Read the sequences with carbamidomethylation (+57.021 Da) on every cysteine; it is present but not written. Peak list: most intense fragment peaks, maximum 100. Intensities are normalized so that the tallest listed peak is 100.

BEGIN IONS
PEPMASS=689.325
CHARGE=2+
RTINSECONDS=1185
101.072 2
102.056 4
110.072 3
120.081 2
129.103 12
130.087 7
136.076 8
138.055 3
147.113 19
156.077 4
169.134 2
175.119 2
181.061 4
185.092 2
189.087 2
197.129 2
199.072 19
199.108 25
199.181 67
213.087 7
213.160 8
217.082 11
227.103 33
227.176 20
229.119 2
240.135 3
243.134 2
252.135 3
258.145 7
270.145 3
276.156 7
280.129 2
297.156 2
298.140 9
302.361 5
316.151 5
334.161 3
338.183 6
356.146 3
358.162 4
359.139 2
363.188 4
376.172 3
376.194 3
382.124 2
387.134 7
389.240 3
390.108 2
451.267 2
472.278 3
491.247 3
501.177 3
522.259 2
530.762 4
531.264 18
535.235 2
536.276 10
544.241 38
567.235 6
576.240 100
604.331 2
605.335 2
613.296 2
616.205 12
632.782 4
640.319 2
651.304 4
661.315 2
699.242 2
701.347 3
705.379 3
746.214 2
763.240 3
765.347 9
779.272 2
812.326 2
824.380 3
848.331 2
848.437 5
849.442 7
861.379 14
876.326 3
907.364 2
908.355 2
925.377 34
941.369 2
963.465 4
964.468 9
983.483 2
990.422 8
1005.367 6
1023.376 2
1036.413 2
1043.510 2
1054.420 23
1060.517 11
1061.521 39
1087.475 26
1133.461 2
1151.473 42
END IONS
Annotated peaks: 102.056 Imm-E | 129.103 y1-H2O | 130.087 y1-NH3 | 147.113 y1 | 199.108 int(PE-CO) | 199.181 a2 | 227.103 int(PE) | 227.176 b2 | 243.134 int(LE) | 258.145 y2-H2O | 276.156 y2 | 387.134 int(PEC) | 389.240 y3 | 390.108 int(CND) | 472.278 y4-CH4SO | 501.177 int(PECN) | 536.276 y4 | 544.241 y9-CH4SO 2+ | 567.235 y9-H2O 2+ | 576.240 y9 2+ | 616.205 int(PECND) | 632.782 y10 2+ | 651.304 y5 | 701.347 y6-CH4SO | 763.240 int(PECNDM[+15.9949]) | 765.347 y6 | 861.379 y7-CH4SO | 907.364 y7-H2O | 908.355 y7-NH3 | 925.377 y7 | 990.422 y8-CH4SO | 1036.413 y8-H2O | 1054.420 y8 | 1087.475 y9-CH4SO | 1133.461 y9-H2O | 1151.473 y9
First choice: LLPECNDM[+15.9949]LEK (99%)
Modifications: oxidation on M8
Chemical formula: C57H96N14O21S2
Theoretical neutral mass: 1376.6316 Da
Share of listed intensity explained: 66%
Bonds covered: 10 of 10
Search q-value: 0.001
Protein: Type 4 apparatus protein DotY (dotY, Q5ZYR7)
Residues the ladder does not order: none

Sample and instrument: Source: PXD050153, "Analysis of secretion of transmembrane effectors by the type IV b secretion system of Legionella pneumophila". This one is from Legionella pneumophila. Digestion: trypsin. Instrument: Q Exactive; fragmentation: HCD.